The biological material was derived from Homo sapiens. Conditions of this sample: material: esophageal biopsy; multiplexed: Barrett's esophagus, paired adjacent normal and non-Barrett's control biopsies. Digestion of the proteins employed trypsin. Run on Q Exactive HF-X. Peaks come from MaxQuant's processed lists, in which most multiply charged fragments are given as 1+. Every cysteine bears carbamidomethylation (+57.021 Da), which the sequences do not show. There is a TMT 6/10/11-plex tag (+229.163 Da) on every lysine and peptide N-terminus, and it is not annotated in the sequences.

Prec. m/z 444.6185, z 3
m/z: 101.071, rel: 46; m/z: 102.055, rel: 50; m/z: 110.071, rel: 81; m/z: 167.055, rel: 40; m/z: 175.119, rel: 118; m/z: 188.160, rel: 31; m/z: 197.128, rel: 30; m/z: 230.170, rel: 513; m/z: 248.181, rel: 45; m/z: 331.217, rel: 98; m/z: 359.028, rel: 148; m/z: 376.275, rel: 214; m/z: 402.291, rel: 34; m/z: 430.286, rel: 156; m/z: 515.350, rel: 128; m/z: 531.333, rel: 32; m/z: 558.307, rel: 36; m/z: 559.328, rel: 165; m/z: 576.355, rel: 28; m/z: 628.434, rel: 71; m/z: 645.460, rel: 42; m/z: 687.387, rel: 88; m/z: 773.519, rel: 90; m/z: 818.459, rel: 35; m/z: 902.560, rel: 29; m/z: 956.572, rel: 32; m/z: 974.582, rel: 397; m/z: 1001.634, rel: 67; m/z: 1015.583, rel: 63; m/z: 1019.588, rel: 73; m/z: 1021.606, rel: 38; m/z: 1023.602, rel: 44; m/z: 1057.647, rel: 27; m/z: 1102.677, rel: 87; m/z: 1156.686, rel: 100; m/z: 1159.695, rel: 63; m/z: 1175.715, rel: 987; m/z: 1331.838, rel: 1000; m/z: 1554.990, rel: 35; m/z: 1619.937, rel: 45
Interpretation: TVEQLRK
Certainty: 99%
Modified residues: only the fixed ones; Elemental formula: C53[13C]8H108N14[15N]2O16; Explained intensity: 53%; Bond coverage: 5 of 6; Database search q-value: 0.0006; Residues the ladder does not order: L5-R6
Peaks accounted for: y1+ 376.275, y3+ 645.460, y4+ 773.519, y5+ 902.560, y6+ 1001.634, b1+ 331.217, b2+ 430.286, b3+ 559.328, b4+ 687.387, b6+ 956.572, y2-NH3+ 515.350, y3-NH3+ 628.434, a2+ 402.291, a3+ 531.333, parent+ 1331.838, immonium Q 101.071, immonium E 102.055, intact tag 230.170